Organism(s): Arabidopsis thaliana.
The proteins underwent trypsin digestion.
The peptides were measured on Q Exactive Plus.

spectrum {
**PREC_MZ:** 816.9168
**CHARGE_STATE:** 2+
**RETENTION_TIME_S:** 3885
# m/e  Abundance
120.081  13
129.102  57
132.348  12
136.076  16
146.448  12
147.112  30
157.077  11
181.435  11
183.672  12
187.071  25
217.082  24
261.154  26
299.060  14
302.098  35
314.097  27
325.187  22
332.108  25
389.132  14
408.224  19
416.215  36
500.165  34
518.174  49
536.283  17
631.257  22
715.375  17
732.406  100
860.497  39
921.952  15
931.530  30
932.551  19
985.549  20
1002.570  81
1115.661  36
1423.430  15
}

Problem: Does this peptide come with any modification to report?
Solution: No modifications to list.

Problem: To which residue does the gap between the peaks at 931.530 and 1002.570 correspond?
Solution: The distance between the peaks is 71.040, which fits the residue mass of alanine (A), 71.037.

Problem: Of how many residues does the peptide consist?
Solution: 15 residues.

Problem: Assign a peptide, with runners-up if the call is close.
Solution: ADDSEIAAKPVQFNK
Match confidence: confident
Other candidates: none

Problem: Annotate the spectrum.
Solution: 147.112: y1 | 261.154: y2 | 408.224: y3 | 536.283: y4 | 732.406: y6 | 860.497: y7 | 931.530: y8 | 1002.570: y9 | 1115.661: y10 | 187.071: b2 | 302.098: b3 | 389.132: b4 | 518.174: b5 | 631.257: b6 | 129.102: y1-H2O | 715.375: y6-NH3 | 985.549: y9-NH3 | 500.165: b5-H2O | 217.082: SE internal | 314.097: DSE-H2O internal | 325.187: PVQ internal | 332.108: DSE internal | 120.081: immonium F

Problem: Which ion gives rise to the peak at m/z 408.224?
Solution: That's y3 at m/z 408.224, in other words the last 3 residues (FNK), charge 1+.

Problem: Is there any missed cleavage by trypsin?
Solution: None.

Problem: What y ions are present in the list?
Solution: y1, y2, y3, y4, y6, y7, y8, y9 and y10.